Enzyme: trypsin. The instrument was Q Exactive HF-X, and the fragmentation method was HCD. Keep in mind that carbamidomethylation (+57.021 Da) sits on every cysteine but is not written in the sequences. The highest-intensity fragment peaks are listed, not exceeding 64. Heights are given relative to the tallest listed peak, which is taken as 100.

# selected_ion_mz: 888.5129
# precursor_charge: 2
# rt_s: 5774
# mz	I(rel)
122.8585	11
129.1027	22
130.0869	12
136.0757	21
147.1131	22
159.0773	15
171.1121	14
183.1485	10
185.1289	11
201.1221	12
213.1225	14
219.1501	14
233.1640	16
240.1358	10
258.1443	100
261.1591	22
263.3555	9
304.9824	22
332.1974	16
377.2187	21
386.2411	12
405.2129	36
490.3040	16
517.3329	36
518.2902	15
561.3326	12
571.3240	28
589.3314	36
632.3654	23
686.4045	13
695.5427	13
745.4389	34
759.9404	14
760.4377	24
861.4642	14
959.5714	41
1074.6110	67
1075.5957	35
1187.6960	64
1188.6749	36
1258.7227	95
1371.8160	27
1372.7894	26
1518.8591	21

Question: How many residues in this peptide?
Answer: Residues: 16.

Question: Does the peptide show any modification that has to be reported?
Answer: Nope.

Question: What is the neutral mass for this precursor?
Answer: Applying (m/z − 1.00728) × 2 yields 1775.011 Da.

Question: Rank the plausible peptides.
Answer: TGVFLAIDTILDKLEK, 99%

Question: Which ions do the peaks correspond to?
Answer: b3 (258.1443), y11 (1258.7227), y9 (1074.6110), y10 (1187.6960), y8 (959.5714), y4 (517.3329), b4 (405.2129), b6 (589.3314), y6 (745.4389), b6-H2O (571.3240), y12 (1371.8160), y13 2+ 13C (760.4377), y5 (632.3654), y1-H2O (129.1027), FL internal (261.1591), y1 (147.1131), y13 (1518.8591), a4 (377.2187), a5 (490.3040), FL-CO internal (233.1640), FLA internal (332.1974), b5 (518.2902), b2 (159.0773), y13 2+ (759.9404), y12 2+ (686.4045), y1-NH3 (130.0869), LA internal (185.1289), b3-H2O (240.1358)

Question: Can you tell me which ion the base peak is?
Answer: Peak m/z 258.1443 -> b3: the first 3 residues (TGV), charge 1+.

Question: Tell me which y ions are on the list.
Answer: y1, y4, y5, y6, y8, y9, y10, y11, y12 and y13.

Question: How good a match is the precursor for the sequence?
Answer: The calculated m/z equals 888.5113; accordingly, the error equals +1.8 ppm.

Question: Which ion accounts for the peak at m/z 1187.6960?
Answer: What appears at m/z 1187.6960 is y10, namely the last 10 residues (IDTILDKLEK), charge 1+.